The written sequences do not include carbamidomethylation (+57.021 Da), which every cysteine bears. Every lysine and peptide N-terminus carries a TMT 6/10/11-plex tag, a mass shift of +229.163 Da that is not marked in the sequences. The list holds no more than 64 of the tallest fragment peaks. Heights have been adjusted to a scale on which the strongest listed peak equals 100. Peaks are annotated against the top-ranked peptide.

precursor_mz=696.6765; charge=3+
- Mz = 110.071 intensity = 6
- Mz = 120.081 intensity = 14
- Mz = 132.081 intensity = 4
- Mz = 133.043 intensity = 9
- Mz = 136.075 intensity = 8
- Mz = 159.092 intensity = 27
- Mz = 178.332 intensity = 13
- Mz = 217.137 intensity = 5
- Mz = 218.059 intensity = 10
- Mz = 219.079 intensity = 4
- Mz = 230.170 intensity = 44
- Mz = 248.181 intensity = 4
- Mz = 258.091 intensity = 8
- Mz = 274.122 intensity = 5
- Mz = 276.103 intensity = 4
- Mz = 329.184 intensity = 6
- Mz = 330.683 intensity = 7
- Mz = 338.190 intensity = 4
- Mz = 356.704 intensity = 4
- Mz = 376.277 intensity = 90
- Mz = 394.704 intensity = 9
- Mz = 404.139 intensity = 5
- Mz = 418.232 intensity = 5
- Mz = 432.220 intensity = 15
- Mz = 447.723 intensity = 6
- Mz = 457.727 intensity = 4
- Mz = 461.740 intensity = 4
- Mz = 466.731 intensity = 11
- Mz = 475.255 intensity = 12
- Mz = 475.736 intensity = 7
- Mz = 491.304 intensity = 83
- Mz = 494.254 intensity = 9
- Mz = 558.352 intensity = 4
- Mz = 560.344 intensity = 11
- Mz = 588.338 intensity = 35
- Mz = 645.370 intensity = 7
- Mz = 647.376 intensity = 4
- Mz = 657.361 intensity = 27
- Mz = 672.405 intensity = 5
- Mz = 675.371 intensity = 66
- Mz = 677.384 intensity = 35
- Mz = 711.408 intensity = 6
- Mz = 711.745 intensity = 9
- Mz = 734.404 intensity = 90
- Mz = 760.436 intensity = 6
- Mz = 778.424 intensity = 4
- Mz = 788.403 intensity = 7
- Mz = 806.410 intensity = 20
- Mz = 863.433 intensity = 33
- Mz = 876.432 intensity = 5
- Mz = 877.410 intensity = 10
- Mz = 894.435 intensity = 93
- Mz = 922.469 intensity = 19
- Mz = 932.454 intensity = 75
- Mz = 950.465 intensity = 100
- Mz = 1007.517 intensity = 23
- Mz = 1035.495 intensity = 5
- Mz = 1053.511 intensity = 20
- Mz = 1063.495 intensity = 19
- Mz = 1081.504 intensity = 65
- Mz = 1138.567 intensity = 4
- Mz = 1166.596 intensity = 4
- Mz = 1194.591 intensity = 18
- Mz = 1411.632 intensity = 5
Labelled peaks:
- 376.277: y1
- 491.304: y2
- 677.384: y3
- 734.404: y4
- 894.435: y5
- 447.723: y5++
- 1007.517: y6
- 1138.567: y7
- 418.232: b2
- 475.255: b3
- 588.338: b4
- 675.371: b5
- 806.410: b6
- 863.433: b7
- 950.465: b8
- 1081.504: b9
- 1194.591: b10
- 1411.632: b12
- 330.683: y3-NH3++
- 876.432: y5-H2O
- 877.410: y5-NH3
- 657.361: b5-H2O
- 788.403: b6-H2O
- 932.454: b8-H2O
- 1063.495: b9-H2O
- 560.344: a4
- 647.376: a5
- 922.469: a8
- 1053.511: a9
- 1166.596: a10
- 218.059: internal CG
- 219.079: internal SM
- 258.091: internal SMG-H2O
- 274.122: internal IC
- 276.103: internal SMG
- 404.139: internal CGW
- 133.043: imm. C(cam)
- 159.092: imm. W
- 230.170: tag ion
Candidate sequences: {"GMGLSMGSMICGWDK": "99%"}
PTMs: only the fixed ones | Molecular formula: C83[13C]8H148N20[15N]2O25S4 | Mass error: -0.1 ppm | Share of listed intensity explained: 86% | Taxon: Homo sapiens | Measured neutral mass: 2087.008 Da | Order not fixed by the main ion series: G1-M2

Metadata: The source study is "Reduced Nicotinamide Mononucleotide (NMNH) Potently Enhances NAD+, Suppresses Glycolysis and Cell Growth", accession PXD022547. Sample: Homo sapiens. Sample details: material: cultured cells. Proteins were subjected to digestion with trypsin. Instrument used: Orbitrap Fusion Lumos. Fragmentation used: HCD.